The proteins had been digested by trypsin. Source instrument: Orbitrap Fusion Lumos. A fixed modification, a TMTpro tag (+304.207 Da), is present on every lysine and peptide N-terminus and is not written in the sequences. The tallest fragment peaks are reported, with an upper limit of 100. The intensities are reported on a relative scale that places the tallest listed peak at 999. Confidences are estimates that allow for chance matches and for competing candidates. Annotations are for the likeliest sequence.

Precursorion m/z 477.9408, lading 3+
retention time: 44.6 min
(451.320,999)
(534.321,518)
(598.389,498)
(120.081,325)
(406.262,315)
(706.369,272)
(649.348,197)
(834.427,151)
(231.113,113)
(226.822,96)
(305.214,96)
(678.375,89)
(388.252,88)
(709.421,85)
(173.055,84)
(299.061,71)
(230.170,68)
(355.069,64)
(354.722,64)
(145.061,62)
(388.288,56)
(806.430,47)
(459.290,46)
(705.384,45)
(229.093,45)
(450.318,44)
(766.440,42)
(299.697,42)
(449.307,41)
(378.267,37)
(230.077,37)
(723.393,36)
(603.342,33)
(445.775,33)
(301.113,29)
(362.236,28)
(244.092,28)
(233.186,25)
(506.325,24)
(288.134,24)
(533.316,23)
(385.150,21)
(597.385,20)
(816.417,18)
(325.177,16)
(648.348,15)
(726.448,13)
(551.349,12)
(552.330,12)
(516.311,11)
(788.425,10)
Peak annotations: 451.320 (y1) | 598.389 (y2) | 299.697 (y2^2) | 726.448 (y3) | 406.262 (b1) | 534.321 (b3) | 649.348 (b4) | 706.369 (b5) | 834.427 (b6) | 709.421 (y3-NH3) | 766.440 (y4-NH3) | 459.290 (b2-H2O) | 516.311 (b3-H2O) | 816.417 (b6-H2O) | 378.267 (a1) | 449.307 (a2) | 506.325 (a3) | 678.375 (a5) | 806.430 (a6) | 145.061 (internal-GN(deam)-CO) | 173.055 (internal-GN(deam)) | 230.077 (internal-GN(deam)G) | 244.092 (internal-AGN(deam)) | 301.113 (internal-N(deam)GQ) | 120.081 (Imm-F) | 305.214 (tag ion)
Leading candidate: TAGN(deam)GQFK
Confidence: very strong
Alternative assignments: none close
PTMs: deamidation on N4
Molecular formula: C51[13C]14H104N12[15N]4O19
Calculated mass: 1430.8015 Da
Mass error: -0.6 ppm
Cleavages seen: 6 of 7
Observed mass: 1430.801 Da
Residues whose order the peaks leave open: A2-G3